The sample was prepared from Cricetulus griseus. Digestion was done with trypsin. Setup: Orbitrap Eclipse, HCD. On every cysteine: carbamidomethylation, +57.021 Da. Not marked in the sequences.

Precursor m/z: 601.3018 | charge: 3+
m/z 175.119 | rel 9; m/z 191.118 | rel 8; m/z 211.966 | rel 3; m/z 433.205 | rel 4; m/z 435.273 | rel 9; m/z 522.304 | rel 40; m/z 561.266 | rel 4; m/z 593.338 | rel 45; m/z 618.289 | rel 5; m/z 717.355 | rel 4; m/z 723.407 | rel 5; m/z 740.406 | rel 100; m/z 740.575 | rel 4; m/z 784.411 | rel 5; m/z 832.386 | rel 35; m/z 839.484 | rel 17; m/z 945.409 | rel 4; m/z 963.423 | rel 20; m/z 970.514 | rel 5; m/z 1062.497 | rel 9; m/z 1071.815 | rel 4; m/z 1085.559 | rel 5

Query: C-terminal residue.
Arginine [R].

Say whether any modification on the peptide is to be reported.
No.

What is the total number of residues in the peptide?
16 residues long.

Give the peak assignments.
{"175.119": "y(1)", "433.205": "b(4)", "435.273": "y(3)", "522.304": "y(4)", "561.266": "b(5)", "593.338": "y(5)", "618.289": "b(6)", "717.355": "b(7)", "740.406": "y(6)", "832.386": "b(8)", "839.484": "y(7)", "945.409": "b(9)-H2O", "963.423": "b(9)", "970.514": "y(8)", "1062.497": "b(10)", "1085.559": "y(9)"}

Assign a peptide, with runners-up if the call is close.
1. FGVEQGVDMVFASFIR - high, 99%

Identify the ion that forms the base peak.
The ion y(6) accounts for m/z 740.406: the last 6 residues (FASFIR), charge 1+.

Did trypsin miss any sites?
None.